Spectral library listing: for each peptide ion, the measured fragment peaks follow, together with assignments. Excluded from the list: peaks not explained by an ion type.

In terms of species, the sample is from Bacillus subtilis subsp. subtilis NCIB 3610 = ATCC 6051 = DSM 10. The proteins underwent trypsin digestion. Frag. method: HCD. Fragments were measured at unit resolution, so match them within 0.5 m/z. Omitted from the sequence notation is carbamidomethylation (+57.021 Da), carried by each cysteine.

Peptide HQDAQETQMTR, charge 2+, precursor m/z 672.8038
[248.2,13](b2-H2O) [249.1,41](b2-NH3) [258.1,6](y2-H2O) [259.1,10](y2-NH3) [266.2,72](b2)
[276.1,5](y2) [363.1,15](b3-H2O) [381.1,14](b3) [390.2,4](y3-NH3) [407.2,10](y3)
[438.2,8](y7-H2O++) [452.2,15](b4) [453.1,6](b4 isotope) [518.2,3](y4-NH3) [595.3,22](y10-H2O++)
[604.3,11](y10++) [636.2,24](y5) [637.1,11](y5 isotope) [765.3,20](y6) [766.4,5](y6 isotope)
[876.3,5](y7-NH3) [893.3,14](y7) [894.5,7](y7 isotope) [938.4,4](b8) [964.3,47](y8)
[965.4,10](y8 isotope) [1079.4,100](y9) [1080.4,33](y9 isotope)
Est. probability: 99%